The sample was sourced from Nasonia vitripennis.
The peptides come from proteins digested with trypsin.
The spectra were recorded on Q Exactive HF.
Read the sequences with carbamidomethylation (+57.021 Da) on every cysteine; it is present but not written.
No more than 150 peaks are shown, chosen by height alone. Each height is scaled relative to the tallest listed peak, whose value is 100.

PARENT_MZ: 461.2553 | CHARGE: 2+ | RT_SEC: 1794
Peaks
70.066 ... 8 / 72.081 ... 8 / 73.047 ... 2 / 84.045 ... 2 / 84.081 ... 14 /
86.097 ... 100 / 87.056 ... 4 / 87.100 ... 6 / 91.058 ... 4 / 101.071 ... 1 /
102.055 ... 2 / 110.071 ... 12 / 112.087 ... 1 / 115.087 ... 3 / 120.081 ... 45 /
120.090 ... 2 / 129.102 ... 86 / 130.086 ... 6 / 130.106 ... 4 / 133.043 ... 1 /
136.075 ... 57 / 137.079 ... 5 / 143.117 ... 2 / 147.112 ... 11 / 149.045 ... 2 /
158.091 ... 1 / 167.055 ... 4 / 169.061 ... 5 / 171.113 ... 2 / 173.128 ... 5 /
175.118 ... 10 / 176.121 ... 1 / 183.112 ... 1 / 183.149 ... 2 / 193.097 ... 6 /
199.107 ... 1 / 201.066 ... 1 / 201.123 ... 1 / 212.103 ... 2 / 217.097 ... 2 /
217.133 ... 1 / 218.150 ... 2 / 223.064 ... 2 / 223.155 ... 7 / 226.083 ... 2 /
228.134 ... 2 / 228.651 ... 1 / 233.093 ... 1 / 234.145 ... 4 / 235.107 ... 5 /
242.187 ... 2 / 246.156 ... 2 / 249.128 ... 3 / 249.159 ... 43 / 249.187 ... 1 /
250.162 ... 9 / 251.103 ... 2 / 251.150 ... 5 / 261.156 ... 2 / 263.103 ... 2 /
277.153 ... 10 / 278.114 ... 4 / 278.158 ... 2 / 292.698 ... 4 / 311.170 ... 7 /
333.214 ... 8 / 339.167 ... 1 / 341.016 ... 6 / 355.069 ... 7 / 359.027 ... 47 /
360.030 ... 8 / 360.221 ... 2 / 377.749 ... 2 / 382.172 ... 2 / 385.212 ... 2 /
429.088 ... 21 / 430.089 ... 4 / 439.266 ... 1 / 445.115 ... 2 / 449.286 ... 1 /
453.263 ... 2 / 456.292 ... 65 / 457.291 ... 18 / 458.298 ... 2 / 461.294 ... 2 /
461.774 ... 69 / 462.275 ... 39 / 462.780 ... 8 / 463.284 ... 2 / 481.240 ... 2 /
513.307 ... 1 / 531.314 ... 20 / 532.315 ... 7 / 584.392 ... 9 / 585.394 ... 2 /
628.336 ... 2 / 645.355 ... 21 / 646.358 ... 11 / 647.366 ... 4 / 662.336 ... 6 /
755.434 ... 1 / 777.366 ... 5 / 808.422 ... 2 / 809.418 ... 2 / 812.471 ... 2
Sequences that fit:
1. LYNPTSVK 0.98
Modified residues: none | Chemical formula: C42H68N10O13 | Matched intensity: 46% | Source protein: Membrane metallo-endopeptidase-like 1 (A0A7M7H6E2) | Species: Nasonia vitripennis
Assigned peaks: {"70.066": "immonium P", "72.081": "immonium V", "84.081": "immonium K-NH3", "86.097": "immonium L/I", "87.056": "immonium N", "87.100": "immonium L/I M+1", "129.102": "y1-H2O", "130.086": "y1-NH3", "130.106": "y1-H2O M+1", "136.075": "immonium Y", "137.079": "immonium Y M+1", "147.112": "y1", "249.159": "a2", "250.162": "a2 M+1", "277.153": "b2", "278.158": "b2 M+1", "333.214": "y3", "513.307": "y5-H2O", "531.314": "y5", "532.315": "y5 M+1", "628.336": "y6-NH3", "645.355": "y6", "646.358": "y6 M+1", "647.366": "y6 M+2", "808.422": "y7"}